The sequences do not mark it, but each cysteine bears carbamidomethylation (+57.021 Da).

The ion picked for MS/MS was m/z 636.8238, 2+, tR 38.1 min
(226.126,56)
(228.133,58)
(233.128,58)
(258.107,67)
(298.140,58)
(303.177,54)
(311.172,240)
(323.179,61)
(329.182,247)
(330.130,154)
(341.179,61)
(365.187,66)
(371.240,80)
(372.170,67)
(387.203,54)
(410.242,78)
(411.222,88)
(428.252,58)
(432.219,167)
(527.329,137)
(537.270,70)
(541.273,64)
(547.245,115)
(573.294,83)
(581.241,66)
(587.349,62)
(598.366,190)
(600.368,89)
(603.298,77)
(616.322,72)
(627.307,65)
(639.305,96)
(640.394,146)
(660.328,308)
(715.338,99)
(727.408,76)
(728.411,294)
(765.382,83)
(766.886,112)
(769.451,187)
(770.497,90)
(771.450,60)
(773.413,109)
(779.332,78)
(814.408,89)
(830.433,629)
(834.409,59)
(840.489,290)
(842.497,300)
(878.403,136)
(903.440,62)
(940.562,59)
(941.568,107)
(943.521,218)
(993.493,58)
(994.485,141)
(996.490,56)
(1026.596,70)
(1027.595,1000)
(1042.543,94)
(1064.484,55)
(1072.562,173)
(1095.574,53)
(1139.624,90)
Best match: AEELGLLDEQR (prob. 99%)
Mods: none; Explained intensity: 23%
Labelled peaks: y2 +QR at 303.177 | y3 +E at 432.219 | y4 +D at 547.245 | y5 +L at 660.328 | y6 +L at 773.413 | y7 +G at 830.433 | y8 +L at 943.521 | y9 +E at 1072.562 | b3 +AEE at 330.130

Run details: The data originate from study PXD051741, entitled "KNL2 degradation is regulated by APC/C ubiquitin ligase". The origin of the sample is Arabidopsis thaliana. The sample: extract: IgG bead affinity purification, in-gel tryptic digest. Enzyme used for proteolysis: trypsin. Spectra from maXis.